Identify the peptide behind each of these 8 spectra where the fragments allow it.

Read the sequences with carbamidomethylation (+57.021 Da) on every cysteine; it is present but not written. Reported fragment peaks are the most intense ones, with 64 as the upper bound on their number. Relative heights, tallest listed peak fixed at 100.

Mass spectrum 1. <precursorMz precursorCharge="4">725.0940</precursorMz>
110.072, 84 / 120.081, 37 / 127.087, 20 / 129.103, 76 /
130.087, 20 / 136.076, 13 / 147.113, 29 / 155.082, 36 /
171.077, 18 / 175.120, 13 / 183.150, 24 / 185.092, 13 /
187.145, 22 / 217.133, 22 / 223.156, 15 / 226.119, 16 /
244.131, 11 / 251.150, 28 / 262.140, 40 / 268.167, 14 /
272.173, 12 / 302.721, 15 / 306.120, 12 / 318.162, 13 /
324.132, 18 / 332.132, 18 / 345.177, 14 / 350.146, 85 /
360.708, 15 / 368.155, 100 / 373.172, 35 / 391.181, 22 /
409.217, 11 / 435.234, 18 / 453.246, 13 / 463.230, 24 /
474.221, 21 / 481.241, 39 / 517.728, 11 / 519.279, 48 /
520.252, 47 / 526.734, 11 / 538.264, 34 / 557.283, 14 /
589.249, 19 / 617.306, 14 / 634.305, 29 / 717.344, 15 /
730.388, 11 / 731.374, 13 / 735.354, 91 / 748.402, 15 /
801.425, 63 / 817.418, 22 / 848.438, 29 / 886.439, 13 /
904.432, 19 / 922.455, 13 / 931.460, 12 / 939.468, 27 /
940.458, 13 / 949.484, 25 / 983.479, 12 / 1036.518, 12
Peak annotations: y1 +K (147.113); y2 +D (262.140); y3 +E (391.181); y4 +K (519.279); y5 +D (634.305); y6 +T (735.354); y7 +I (848.438); y8 +T (949.484); y9 +S (1036.518); b3 +ETH (368.155); b4 +L (481.241); b5 +G (538.264); b6++ +P (318.162); b7 +L (748.402); b9 +SS (922.455); y1-H2O (129.103); y1-NH3 (130.087); y2-H2O (244.131); y3-H2O (373.172); y6-H2O (717.344); y17-H3PO4++ (939.468); b3-H2O (350.146); b4-H2O (463.230); b5-H2O (520.252); b6-H2O (617.306); b7-H2O (730.388); b8-H2O (817.418); b8-H2O++ (409.217); a4 (453.246); internal GP-CO (127.087); internal GP (155.082); internal SP (185.092); internal HL-CO (223.156); internal HL (251.150); internal LGP (268.167); internal TDK (345.177); internal TDKE (474.221); imm. H (110.072); imm. F (120.081)
Candidate sequences:
#1 ETHLGPLSSPFSRS(+79.97)PSTSTITDKEDK [55%]
#2 ETHLGPLSSPFS(+79.97)RSPSTSTITDKEDK [15%]
#3 ETHLGPLSSPFSRSPS(+79.97)TSTITDKEDK [10%]
#4 ETHLGPLSSPFSRSPST(+79.97)STITDKEDK [5%]
Too few site-determining ions to place the modification firmly.

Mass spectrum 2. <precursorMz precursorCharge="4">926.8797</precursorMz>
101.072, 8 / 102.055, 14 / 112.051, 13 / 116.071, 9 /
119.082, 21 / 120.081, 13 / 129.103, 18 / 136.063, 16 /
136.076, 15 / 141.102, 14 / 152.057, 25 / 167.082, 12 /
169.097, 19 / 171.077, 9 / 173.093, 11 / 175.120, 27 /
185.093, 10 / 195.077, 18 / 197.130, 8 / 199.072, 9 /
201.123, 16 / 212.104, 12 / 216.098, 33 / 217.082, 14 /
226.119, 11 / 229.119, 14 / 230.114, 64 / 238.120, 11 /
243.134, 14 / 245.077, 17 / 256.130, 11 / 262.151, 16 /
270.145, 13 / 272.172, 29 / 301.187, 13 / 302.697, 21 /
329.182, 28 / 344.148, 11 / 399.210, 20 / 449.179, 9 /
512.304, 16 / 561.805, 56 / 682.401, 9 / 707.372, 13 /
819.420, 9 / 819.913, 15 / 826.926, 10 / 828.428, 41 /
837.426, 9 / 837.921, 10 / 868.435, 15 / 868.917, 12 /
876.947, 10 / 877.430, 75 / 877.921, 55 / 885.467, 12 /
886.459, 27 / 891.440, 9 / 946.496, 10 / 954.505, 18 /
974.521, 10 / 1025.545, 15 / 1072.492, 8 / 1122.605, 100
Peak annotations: y1 +R (175.120); y2 +S (262.151); y3 +H (399.210); y6 +AVI (682.401); y9 +GSQ (954.505); y10 +A (1025.545); y11 +P (1122.605); y11++ (561.805); y17++ (826.926); y18++ +E (891.440); b2 +TQ (230.114); b3 +V (329.182); b2-H2O (212.104); a3 (301.187); internal AGS (216.098); internal PAG (226.119); internal VED (344.148); imm. Q (101.072); imm. E (102.055)
Candidate sequences:
#1 TQVEDLDNS(+79.97)SDDES(+79.97)DIEAGDSSLPAGSQAVIHSR [35%]
#2 TQVEDLDNSS(+79.97)DDES(+79.97)DIEAGDSSLPAGSQAVIHSR [30%]
#3 TQVEDLDNS(+79.97)S(+79.97)DDESDIEAGDSSLPAGSQAVIHSR [25%]
Too few site-determining ions to place the modification firmly.

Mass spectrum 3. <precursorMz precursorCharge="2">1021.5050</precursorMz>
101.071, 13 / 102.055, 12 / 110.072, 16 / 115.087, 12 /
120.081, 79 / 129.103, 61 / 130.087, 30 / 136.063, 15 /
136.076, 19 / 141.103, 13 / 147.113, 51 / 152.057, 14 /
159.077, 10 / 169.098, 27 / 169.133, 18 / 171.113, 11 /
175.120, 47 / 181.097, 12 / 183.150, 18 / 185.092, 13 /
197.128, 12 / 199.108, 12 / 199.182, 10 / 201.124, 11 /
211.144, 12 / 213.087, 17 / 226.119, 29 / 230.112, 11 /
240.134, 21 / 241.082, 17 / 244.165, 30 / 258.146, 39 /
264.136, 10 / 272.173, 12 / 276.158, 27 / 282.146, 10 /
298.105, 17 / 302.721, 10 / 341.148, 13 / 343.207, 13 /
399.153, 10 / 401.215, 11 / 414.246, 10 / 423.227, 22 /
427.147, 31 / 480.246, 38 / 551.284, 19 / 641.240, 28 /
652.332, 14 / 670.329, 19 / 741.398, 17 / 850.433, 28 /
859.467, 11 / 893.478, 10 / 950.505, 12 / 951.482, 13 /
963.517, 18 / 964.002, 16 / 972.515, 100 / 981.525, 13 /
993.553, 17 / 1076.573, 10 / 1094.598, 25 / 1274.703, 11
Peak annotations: y1 +K (147.113); y2 +E (276.158); y3 +F (423.227); y4 +G (480.246); y5 +A (551.284); y6 +T (652.332); y8 +PT (850.433); y9 +T (951.482); y12 +PII (1274.703); b2 +TG (159.077); y1-H2O (129.103); y1-NH3 (130.087); y2-H2O (258.146); y18-H3PO4++ (893.478); b8-H3PO4 (670.329); b11-H3PO4 (993.553); b12-H3PO4 (1094.598); parent-H3PO4++ (972.515); internal TP-CO (171.113); internal TP-H2O (181.097); internal PI-CO (183.150); internal TP (199.108); internal PI (211.144); internal TAG (230.112); imm. E (102.055); imm. F (120.081)
Candidate sequences:
#1 TGST(+79.97)AGGRPIITPTTAGFEK [60%]
#2 TGS(+79.97)TAGGRPIITPTTAGFEK [35%]
Too few site-determining ions to place the modification firmly.

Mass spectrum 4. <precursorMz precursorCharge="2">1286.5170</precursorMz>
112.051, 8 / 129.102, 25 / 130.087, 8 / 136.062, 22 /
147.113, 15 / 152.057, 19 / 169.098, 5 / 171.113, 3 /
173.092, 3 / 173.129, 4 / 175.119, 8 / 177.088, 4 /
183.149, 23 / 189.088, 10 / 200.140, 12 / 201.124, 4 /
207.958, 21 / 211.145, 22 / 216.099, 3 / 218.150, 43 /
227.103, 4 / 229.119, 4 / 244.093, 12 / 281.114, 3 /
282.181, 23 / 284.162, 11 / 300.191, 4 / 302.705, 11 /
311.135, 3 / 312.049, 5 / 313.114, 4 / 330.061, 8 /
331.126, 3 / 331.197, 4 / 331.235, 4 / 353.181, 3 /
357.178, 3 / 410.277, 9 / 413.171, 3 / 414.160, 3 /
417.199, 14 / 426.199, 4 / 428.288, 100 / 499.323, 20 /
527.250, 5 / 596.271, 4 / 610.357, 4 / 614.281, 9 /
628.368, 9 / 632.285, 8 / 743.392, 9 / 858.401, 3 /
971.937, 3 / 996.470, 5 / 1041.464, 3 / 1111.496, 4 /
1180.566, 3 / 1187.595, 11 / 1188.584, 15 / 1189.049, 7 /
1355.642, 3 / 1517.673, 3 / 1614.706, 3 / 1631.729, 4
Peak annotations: y1 +K (147.113); y2 +A (218.150); y3 +L (331.235); y4 +P (428.288); y5 +A (499.323); y6 +E (628.368); y7 +D (743.392); b2 +TS (189.088); b4 +ID (417.199); b6 +QS (632.285); y1-H2O (129.102); y1-NH3 (130.087); y2-H2O (200.140); y2-NH3 (201.124); y4-H2O (410.277); y6-H2O (610.357); b3-H2O (284.162); b5-H2O (527.250); b6-H2O (614.281); internal AP (169.098); internal PL-CO (183.149); internal PL (211.145); internal QS (216.099); internal ID (229.119); internal DQ (244.093); internal APL (282.181); internal DQS-H2O (313.114); internal DQS (331.126); internal IDQ (357.178)
Candidate sequences:
#1 TSIDQSINYKDDS(+79.97)S(+79.97)DDEAPLAK [40%]
#2 TSIDQSINY(+79.97)KDDS(+79.97)SDDEAPLAK [25%]
#3 TSIDQSINY(+79.97)KDDSS(+79.97)DDEAPLAK [15%]
#4 TSIDQS(+79.97)INYKDDS(+79.97)SDDEAPLAK [5%]
#5 none of these [15%]
Too few site-determining ions to place the modification firmly.

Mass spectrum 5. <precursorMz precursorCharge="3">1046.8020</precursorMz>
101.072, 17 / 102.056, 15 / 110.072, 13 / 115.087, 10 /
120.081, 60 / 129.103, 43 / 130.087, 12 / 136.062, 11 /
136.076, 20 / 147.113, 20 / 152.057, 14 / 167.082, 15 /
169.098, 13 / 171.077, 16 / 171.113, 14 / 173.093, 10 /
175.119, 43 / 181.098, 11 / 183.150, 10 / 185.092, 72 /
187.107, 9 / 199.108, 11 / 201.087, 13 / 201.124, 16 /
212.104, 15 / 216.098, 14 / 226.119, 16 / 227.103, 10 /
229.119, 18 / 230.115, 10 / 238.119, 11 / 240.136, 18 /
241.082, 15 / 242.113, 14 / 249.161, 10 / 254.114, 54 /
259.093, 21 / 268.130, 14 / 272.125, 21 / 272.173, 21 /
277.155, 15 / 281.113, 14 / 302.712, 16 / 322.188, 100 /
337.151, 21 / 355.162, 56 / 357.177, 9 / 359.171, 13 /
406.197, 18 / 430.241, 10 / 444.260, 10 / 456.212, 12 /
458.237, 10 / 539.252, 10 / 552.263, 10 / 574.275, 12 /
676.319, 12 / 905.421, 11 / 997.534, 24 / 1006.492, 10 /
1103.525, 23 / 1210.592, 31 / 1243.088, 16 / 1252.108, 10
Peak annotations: y1 +R (175.119); y2 +F (322.188); y4 +HD (574.275); y7 +TTE (905.421); y9 +PT (1103.525); y9++ (552.263); b2 +(+42.01)-AA (185.092); b3 +S (272.125); b2-H2O (167.082); b3-H2O (254.114); b4-H2O (355.162); b5-H2O (456.212); internal PT-CO (171.113); internal TA (173.093); internal PT-H2O (181.098); internal PT (199.108); internal NP (212.104); internal ATTR (430.241); imm. E (102.056); imm. H (110.072); imm. F (120.081)
Candidate sequences:
#1 (+42.01)-AASTTT(+79.97)PTATTRPFFTM(+15.99)NPTTTEHDFR [25%]
#2 (+42.01)-AASTTTPTATTRPFFT(+79.97)M(+15.99)NPTTTEHDFR [20%]
#3 (+42.01)-AASTTTPT(+79.97)ATTRPFFTM(+15.99)NPTTTEHDFR [10%]
#4 (+42.01)-AASTTTPTATT(+79.97)RPFFTM(+15.99)NPTTTEHDFR [10%]
#5 none of these [35%]
Too few site-determining ions to place the modification firmly.

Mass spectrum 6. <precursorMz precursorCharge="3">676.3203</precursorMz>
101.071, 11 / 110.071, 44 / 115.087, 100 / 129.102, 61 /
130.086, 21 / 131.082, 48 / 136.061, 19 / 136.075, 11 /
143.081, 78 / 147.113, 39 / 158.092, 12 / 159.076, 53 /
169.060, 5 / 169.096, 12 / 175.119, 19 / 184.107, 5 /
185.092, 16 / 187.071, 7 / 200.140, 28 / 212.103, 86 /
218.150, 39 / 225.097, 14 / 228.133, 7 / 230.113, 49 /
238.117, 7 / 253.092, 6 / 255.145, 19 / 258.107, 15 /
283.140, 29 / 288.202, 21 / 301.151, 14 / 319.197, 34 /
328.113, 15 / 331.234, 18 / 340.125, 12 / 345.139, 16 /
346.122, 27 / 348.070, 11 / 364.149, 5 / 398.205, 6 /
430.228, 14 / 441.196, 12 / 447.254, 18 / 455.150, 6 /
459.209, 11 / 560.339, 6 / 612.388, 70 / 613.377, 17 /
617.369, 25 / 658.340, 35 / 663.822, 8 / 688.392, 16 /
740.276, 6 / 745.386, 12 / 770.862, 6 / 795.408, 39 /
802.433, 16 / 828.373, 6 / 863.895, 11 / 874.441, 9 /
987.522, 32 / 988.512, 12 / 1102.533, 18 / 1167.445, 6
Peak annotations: y1 +K (147.113); y2 +A (218.150); y3 +T (319.197); y4 +Q (447.254); y5 +L (560.339); y6 +G (617.369); y7 +A (688.392); y8 +N (802.433); y10 +GQ (987.522); y11 +D (1102.533); y13++ +SH (663.822); y15++ +VD (770.862); y16++ +D (828.373); y17++ +A (863.895); b2 +AA (143.081); b3 +S (230.113); b4 +A (301.151); y1-H2O (129.102); y1-NH3 (130.086); y2-H2O (200.140); y4-NH3 (430.228); b3-H2O (212.103); b4-H2O (283.140); a2 (115.087); internal AS-CO (131.082); internal AS (159.076); internal AD (187.071); internal SH (225.097); internal HD (253.092); internal AAD (258.107); internal DSH (340.125); internal SAAD (345.139); internal DSHD (455.150); imm. Q (101.071); imm. H (110.071)
Candidate sequences:
#1 AASAADVDSHDGQNAGLQTAK [99%]
Explained intensity: 68%; Bond coverage: 16 of 20

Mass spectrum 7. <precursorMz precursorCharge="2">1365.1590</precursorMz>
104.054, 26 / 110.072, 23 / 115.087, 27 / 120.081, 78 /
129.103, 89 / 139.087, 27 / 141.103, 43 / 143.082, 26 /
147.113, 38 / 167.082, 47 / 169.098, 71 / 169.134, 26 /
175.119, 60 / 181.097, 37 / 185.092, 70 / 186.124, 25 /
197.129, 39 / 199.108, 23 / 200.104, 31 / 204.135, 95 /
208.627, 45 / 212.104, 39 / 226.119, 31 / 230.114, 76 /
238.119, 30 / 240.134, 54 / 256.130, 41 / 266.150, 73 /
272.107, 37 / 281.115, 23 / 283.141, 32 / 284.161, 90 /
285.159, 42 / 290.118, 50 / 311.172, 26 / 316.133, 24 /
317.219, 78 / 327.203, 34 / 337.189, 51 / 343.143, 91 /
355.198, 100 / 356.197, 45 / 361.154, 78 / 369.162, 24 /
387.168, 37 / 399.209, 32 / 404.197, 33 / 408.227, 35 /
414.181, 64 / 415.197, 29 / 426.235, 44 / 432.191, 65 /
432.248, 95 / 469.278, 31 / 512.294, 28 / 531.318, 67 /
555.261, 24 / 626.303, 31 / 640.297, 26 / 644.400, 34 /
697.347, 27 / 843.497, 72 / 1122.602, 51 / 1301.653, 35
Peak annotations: y1 +K (147.113); y2 +G (204.135); y3 +I (317.219); y4 +D (432.248); y5 +V (531.318); y6 +I (644.400); y8 +AQ (843.497); b2 +AA (143.082); b3 +S (230.114); b4 +M (361.154); b5 +A (432.191); y1-H2O (129.103); y2-H2O (186.124); b3-H2O (212.104); b4-H2O (343.143); b5-H2O (414.181); a2 (115.087); a5 (404.197); internal APS-H2O (238.119); internal APS (256.130); internal PSV-H2O (266.150); internal ASM-H2O (272.107); internal PSV (284.161); internal ASM (290.118); internal APSV (355.198); internal SMAP (387.168); imm. M (104.054); imm. F (120.081)
Candidate sequences:
#1 AASMAPSVAPTFSTTDT(+79.97)AVAQIVDIGK [45%]
#2 AASMAPSVAPTFSTT(+79.97)DTAVAQIVDIGK [15%]
#3 AASMAPSVAPTFS(+79.97)TTDTAVAQIVDIGK [10%]
#4 AASMAPSVAPTFST(+79.97)TDTAVAQIVDIGK [5%]
#5 none of these [25%]
Too few site-determining ions to place the modification firmly.

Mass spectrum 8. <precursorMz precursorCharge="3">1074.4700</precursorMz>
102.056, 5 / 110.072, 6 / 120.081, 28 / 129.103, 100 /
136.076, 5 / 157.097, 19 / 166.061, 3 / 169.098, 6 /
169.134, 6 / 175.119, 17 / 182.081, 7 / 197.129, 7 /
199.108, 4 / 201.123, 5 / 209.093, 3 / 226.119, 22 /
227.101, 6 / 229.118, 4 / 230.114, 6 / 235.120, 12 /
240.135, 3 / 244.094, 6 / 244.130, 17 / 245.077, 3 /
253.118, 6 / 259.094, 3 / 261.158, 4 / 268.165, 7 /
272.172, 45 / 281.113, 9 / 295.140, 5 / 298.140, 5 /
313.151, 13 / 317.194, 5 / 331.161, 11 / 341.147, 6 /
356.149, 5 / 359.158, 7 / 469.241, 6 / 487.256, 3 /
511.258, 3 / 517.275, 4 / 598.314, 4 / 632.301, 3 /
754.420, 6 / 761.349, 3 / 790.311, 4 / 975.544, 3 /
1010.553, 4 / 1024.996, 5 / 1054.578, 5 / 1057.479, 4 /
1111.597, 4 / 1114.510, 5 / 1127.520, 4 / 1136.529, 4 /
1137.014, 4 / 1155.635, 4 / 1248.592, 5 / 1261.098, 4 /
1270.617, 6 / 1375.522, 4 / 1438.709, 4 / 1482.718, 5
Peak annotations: y1 +R (175.119); y2 +P (272.172); b2 +GV (157.097); b3 +S (244.130); b4 +D (359.158); b5 +K (487.256); b8 +PVA (754.420); y10-H3PO4 (1054.578); y11-H3PO4 (1155.635); y14-H3PO4 (1482.718); b3-H2O (226.119); b4-H2O (341.147); b5-H2O (469.241); b5-H2O++ (235.120); a2 (129.103); a4 (331.161); internal AP (169.098); internal PV-CO (169.134); internal PV (197.129); internal TP (199.108); internal EE (259.094); internal PVA (268.165); internal APE (298.140); internal PEE (356.149); imm. E (102.056); imm. H (110.072); imm. F (120.081)
Candidate sequences:
#1 GVSDKPVAPEEMS(+79.97)PHPDDTPAPLFSTS(+79.97)PR [70%]
#2 GVSDKPVAPEEMS(+79.97)PHPDDTPAPLFS(+79.97)TSPR [5%]
#3 none of these [25%]
Too few site-determining ions to place the modification firmly.

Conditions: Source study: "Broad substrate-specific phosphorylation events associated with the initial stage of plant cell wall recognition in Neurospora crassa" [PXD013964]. Organism of origin: Neurospora crassa. Proteolysis: trypsin. The mass spectrometer used for acquisition was Q Exactive.